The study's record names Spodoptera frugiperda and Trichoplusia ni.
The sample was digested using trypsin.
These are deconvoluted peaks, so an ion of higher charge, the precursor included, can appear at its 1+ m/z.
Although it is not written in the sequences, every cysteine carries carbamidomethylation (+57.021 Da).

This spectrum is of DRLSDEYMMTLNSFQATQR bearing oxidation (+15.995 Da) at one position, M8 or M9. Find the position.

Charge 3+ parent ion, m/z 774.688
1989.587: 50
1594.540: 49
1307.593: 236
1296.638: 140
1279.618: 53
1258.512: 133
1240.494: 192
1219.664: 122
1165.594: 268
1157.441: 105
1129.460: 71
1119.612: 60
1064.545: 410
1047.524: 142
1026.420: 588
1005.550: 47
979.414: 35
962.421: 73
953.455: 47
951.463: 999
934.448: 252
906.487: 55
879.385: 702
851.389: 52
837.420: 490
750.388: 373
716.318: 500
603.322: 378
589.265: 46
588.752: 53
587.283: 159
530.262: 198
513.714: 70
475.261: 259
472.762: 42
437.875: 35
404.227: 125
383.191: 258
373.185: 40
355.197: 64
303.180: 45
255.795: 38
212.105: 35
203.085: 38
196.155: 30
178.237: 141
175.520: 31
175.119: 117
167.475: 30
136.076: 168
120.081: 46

site: M8 | peptide: DRLSDEYM(+15.99)MTLNSFQATQR. The ions b8 2+ at 513.714, b8 at 1026.420 and y11 at 1296.638 fit M8 and not M9.

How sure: high, 99%
Peak labels:
  951.463 y8
  879.385 b7
  1026.420 b8
  716.318 b6
  837.420 y7
  1064.545 y9
  603.322 y5
  750.388 y6
  1165.594 y10
  475.261 y4
  934.448 y8-NH3
  1307.593 b11-CH4SO
  1240.494 b10-H2O
  136.076 immonium Y
  587.283 b5
  1047.524 y9-NH3
  1296.638 y11
  1258.512 b10
  404.227 y3
  175.119 y1
  962.421 b8-CH4SO
  513.714 b8 2+
  1279.618 y11-NH3
  851.389 a7
  120.081 immonium F
  303.180 y2